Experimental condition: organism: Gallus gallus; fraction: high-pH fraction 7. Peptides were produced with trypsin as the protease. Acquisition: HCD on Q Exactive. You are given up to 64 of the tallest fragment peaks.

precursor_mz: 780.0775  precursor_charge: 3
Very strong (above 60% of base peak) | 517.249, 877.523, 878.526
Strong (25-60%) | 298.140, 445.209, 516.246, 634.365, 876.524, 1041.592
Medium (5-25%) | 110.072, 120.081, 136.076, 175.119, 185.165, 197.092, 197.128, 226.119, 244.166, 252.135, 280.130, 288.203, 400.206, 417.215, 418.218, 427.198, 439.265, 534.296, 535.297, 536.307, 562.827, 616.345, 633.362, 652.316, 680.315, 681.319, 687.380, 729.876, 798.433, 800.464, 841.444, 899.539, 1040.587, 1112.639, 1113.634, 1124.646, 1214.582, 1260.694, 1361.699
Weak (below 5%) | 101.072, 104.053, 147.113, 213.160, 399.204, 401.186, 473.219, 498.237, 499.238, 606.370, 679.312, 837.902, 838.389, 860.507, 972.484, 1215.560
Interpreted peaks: 175.119 is y1 +R, 616.345 is y5, 687.380 is y6 +A, 800.464 is y7 +L, 899.539 is y8 +V, 1124.646 is y10 +PQ, 562.827 is y10 2+, 841.444 is b7, 972.484 is b8 +M, 1214.582 is b10 +QN, 298.140 is b2-NH3, 101.072 is Imm-Q, 104.053 is Imm-M
Top candidate: EK(cam)LADQVMQNPQVLAALQER - very low, 30% or (cam)-EKLADQVMQNPQVLAALQER - very low, 5% or other - medium, 65%
These differ only in where the modification sits.
Measured neutral mass: 2337.211 Da